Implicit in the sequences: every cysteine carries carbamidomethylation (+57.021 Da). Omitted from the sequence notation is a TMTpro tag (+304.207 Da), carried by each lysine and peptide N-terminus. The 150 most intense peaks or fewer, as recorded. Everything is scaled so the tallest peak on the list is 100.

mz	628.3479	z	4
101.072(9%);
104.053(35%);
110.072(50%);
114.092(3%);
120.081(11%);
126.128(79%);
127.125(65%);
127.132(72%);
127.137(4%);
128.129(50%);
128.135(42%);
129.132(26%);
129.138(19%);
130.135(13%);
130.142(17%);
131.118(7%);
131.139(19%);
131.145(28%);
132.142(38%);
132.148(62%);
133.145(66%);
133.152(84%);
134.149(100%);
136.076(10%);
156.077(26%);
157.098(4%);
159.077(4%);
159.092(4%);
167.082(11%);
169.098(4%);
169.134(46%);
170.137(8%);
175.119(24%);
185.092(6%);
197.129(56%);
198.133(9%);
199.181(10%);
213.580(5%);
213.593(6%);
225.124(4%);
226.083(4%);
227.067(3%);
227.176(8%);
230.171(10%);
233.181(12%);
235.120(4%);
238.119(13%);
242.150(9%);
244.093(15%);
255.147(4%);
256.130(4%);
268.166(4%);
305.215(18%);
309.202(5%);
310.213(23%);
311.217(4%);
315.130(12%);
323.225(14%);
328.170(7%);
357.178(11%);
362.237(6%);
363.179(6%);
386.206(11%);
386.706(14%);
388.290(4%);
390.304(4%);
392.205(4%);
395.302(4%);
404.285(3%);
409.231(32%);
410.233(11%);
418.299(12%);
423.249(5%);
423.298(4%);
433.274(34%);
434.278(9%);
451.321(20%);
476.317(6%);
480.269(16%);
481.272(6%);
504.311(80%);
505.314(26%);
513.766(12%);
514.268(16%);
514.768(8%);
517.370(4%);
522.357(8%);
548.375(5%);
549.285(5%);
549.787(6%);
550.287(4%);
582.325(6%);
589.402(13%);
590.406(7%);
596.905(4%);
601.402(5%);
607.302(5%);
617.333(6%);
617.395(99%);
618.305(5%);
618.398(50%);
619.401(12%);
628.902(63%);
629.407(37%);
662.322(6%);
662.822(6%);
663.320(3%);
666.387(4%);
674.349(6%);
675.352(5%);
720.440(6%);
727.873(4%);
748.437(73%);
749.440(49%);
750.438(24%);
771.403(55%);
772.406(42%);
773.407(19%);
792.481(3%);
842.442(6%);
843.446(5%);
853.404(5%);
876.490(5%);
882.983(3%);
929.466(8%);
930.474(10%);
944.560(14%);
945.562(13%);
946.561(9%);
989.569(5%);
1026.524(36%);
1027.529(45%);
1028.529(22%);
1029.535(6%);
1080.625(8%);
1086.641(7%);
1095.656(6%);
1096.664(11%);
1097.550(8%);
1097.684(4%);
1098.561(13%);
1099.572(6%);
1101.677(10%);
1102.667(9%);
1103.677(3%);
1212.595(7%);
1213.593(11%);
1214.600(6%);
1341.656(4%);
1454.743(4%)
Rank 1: QALMPVILQDAPSAPGHAPHR, probability 0.99
Modifications: only the fixed ones
Calculated monoisotopic mass: 2509.3548 Da
Precursor mass error: +3.0 ppm
Share of listed intensity explained: 80%
Cleavages seen: 16 of 20
Species: Homo sapiens
Measured neutral mass: 2509.362 Da
Matched peaks: 101.072 -> imm. Q, 104.053 -> imm. M, 110.072 -> imm. H, 126.128 -> tag reporter, 127.125 -> tag reporter, 127.132 -> tag reporter, 127.137 -> tag reporter, 128.129 -> tag reporter, 128.135 -> tag reporter, 129.132 -> tag reporter, 129.138 -> tag reporter, 130.135 -> tag reporter, 130.142 -> tag reporter, 131.139 -> tag reporter, 131.145 -> tag reporter, 132.142 -> tag reporter, 132.148 -> tag reporter, 133.145 -> tag reporter, 133.152 -> tag reporter, 134.149 -> tag reporter, 157.098 -> int(PS-CO), 159.077 -> int(SA), 167.082 -> int(PS-H2O), 169.098 -> int(AP), 169.134 -> int(PV-CO), 170.137 -> int(PV-CO) 13C, 175.119 -> y1, 185.092 -> int(PS), 197.129 -> int(PV), 198.133 -> int(PV) 13C, 199.181 -> int(IL-CO), 227.176 -> int(IL), 235.120 -> int(PH), 238.119 -> int(APS-H2O), 242.150 -> int(LQ), 244.093 -> int(QD), 256.130 -> int(APS), 305.215 -> intact tag, 310.213 -> int(PVI), 311.217 -> int(PVI) 13C, 315.130 -> int(QDA), 328.170 -> int(MPV), 357.178 -> int(LQD), 363.179 -> int(APGH), 386.206 -> y7++, 392.205 -> y3-NH3, 409.231 -> y3, 410.233 -> y3 13C, 423.298 -> int(PVIL), 433.274 -> b1, 434.278 -> b1 13C, 476.317 -> a2, 480.269 -> y4, 481.272 -> y4 13C, 504.311 -> b2, 505.314 -> b2 13C, 513.766 -> y10++, 549.285 -> y11++, 549.787 -> y11++ 13C, 550.287 -> y11++ 13C2, 589.402 -> a3, 590.406 -> a3 13C, 617.333 -> y5, 617.395 -> b3, 618.398 -> b3 13C, 619.401 -> b3 13C2, 666.387 -> int(PVILQD), 674.349 -> y6, 720.440 -> a4, 748.437 -> b4, 749.440 -> b4 13C, 750.438 -> b4 13C2, 771.403 -> y7, 772.406 -> y7 13C, 773.407 -> y7 13C2, 842.442 -> y8, 843.446 -> y8 13C, 929.466 -> y9, 944.560 -> b6, 945.562 -> b6 13C, 946.561 -> b6 13C2, 1026.524 -> y10, 1027.529 -> y10 13C, 1028.529 -> y10 13C2, 1029.535 -> y10 13C3, 1212.595 -> y12

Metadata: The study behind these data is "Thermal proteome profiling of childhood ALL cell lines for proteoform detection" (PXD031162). In terms of species, the sample is from Homo sapiens. Proteins were subjected to digestion with trypsin. Instrument: Q Exactive HF; fragmentation: HCD.